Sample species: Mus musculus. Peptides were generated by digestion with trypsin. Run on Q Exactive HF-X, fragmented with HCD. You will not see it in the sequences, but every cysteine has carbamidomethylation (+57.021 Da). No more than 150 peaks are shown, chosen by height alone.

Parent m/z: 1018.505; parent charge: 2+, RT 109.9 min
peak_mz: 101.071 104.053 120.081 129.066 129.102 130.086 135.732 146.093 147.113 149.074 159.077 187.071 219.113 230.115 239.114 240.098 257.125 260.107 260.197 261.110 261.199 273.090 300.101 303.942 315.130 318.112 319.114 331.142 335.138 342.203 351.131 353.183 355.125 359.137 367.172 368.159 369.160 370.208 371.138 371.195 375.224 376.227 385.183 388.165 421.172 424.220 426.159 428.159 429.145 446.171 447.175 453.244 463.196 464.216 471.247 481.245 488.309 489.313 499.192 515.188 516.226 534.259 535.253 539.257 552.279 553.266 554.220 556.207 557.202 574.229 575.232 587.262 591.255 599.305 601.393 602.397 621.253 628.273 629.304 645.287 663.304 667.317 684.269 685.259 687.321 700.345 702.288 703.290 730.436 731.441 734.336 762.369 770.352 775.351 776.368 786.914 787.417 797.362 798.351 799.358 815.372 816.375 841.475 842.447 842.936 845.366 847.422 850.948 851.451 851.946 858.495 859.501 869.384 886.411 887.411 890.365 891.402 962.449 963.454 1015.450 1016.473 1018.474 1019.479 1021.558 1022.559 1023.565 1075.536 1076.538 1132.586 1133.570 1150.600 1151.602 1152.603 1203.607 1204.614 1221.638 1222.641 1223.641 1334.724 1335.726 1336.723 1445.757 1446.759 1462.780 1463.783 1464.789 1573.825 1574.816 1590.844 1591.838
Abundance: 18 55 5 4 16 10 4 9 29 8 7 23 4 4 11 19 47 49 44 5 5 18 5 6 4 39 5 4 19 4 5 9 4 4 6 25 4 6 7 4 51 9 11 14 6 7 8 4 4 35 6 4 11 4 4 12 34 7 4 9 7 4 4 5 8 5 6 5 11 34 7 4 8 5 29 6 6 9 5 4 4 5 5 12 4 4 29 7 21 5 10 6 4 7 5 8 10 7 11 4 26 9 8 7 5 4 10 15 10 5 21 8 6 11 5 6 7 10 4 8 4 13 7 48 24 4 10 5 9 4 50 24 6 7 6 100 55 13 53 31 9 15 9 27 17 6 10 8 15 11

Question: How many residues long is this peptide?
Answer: The peptide has 17 residues.

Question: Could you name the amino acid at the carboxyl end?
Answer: Lysine, i.e. K.

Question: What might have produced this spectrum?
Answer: DAMQQQLAEYQELLDIK (confident)

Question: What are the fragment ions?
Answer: y1 +K (147.113) | y2 +I (260.197) | y3 +D (375.224) | y4 +L (488.309) | y5 +L (601.393) | y6 +E (730.436) | y7 +Q (858.495) | y8 +Y (1021.558) | y9 +E (1150.600) | y10 +A (1221.638) | y11 +L (1334.724) | y12 +Q (1462.780) | y13 +Q (1590.844) | b2 +DA (187.071) | b3 +M (318.112) | b4 +Q (446.171) | b5 +Q (574.229) | b6 +Q (702.288) | b7 +L (815.372) | b8 +A (886.411) | b9 +E (1015.450) | y1-H2O (129.102) | y1-NH3 (130.086) | y7-NH3 (841.475) | y9-H2O (1132.586) | y9-NH3 (1133.570) | y12-NH3 (1445.757) | y13-NH3 (1573.825) | y13-H2O^2+ (786.914) | y13-NH3^2+ (787.417) | y14-H2O^2+ (850.948) | b3-H2O (300.101) | b4-H2O (428.159) | b4-NH3 (429.145) | b5-NH3 (557.202) | b6-NH3 (685.259) | b7-H2O (797.362) | b7-NH3 (798.351) | b8-NH3 (869.384) | a2 (159.077) | int(QQ) (257.125) | int(MQ) (260.107) | int(AMQ) (331.142) | int(LLD) (342.203) | int(QEL-H2O) (353.183) | int(QQL) (370.208) | int(QEL) (371.195) | int(QQQ) (385.183) | int(MQQ) (388.165) | int(EYQ) (421.172) | int(ELLD) (471.247) | int(MQQQ) (516.226) | int(YQEL) (534.259) | imm(Q) (101.071) | imm(M) (104.053) | int(MQ) isotope (261.110) | y2 isotope (261.199) | b3 isotope (319.114) | y3 isotope (376.227) | b4 isotope (447.175) | y4 isotope (489.313) | b5 isotope (575.232) | y5 isotope (602.397) | b6 isotope (703.290) | y6 isotope (731.441) | b7-NH3 isotope (799.358) | b7 isotope (816.375) | y14-H2O^2+ isotope (851.451) | y14-H2O^2+ 2nd isotope (851.946) | y7 isotope (859.501) | b8 isotope (887.411) | y8 isotope (1022.559) | y8 2nd isotope (1023.565) | y9 isotope (1151.602) | y9 2nd isotope (1152.603) | y10 isotope (1222.641) | y10 2nd isotope (1223.641) | y11 isotope (1335.726) | y11 2nd isotope (1336.723) | y12-NH3 isotope (1446.759) | y12 isotope (1463.783) | y12 2nd isotope (1464.789) | y13-NH3 isotope (1574.816) | y13 isotope (1591.838)

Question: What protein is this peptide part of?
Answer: Lamin-B2 (Lmnb2, P21619), residues 343 to 359.

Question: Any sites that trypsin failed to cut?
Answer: None present.